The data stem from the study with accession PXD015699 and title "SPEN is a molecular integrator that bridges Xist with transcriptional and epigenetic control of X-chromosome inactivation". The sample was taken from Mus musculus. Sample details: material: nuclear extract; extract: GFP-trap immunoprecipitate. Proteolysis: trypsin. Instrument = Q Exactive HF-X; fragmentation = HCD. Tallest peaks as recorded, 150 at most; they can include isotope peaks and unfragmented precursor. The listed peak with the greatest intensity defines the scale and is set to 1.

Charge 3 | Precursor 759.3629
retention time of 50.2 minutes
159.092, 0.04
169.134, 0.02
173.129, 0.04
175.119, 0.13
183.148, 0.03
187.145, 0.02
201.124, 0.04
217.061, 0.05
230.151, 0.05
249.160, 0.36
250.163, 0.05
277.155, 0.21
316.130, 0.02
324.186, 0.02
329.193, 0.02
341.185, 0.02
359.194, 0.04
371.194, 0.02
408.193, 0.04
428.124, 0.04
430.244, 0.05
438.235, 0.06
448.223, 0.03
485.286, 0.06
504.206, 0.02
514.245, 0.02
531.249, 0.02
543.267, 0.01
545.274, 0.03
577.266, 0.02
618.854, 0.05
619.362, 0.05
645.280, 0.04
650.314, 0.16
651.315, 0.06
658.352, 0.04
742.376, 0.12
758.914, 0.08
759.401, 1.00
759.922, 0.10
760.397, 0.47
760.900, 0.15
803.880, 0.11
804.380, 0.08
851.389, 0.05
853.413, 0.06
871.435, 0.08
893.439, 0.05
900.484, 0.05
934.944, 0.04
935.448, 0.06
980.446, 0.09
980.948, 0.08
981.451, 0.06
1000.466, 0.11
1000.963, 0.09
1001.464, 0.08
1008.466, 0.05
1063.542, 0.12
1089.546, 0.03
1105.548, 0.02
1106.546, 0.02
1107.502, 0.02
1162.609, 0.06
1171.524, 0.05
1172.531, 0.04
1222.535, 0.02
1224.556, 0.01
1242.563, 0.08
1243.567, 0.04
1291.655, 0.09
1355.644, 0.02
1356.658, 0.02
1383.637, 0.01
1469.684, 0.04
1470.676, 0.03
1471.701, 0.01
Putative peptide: YLMYVHNLAYDDKPDYQK
Certainty: 0.99
Calculated monoisotopic mass: 2275.0620 Da | Precursor mass error: +2.2 ppm | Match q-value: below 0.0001 | Source protein: Serine/threonine-protein kinase VRK2 (Vrk2, Q8BN21) | Residues: 291-308 | Observed mass: 2275.067 Da | Stretches of unproven order: Y1-L2, D12-K13, P14-D15, Y16-K18
Ions assigned: y3 +YQK = 438.235, y5 +PD = 650.314, y7 +DK = 893.439, y8 +D = 1008.466, y9 +Y = 1171.524, y10 +A = 1242.563, y11 +L = 1355.644, y12 +N = 1469.684, y13^2 +H = 803.880, y14^2 +V = 853.413, y15^2 +Y = 934.944, y16^2 +M = 1000.466, b2 +YL = 277.155, b3 +M = 408.193, b9 = 1105.548, b11 +YD = 1383.637, y9-H2O^2 = 577.266, y10-H2O = 1224.556, a2 = 249.160, internal-DKP = 341.185, internal-PDYQ = 504.206, a2 iso1 = 250.163, y5 iso1 = 651.315, y13^2 iso1 = 804.380, y15^2 iso1 = 935.448, y16^2 iso1 = 1000.963, y16^2 iso2 = 1001.464, b9 iso1 = 1106.546, y9 iso1 = 1172.531, y10 iso1 = 1243.567, y11 iso1 = 1356.658, y12 iso1 = 1470.676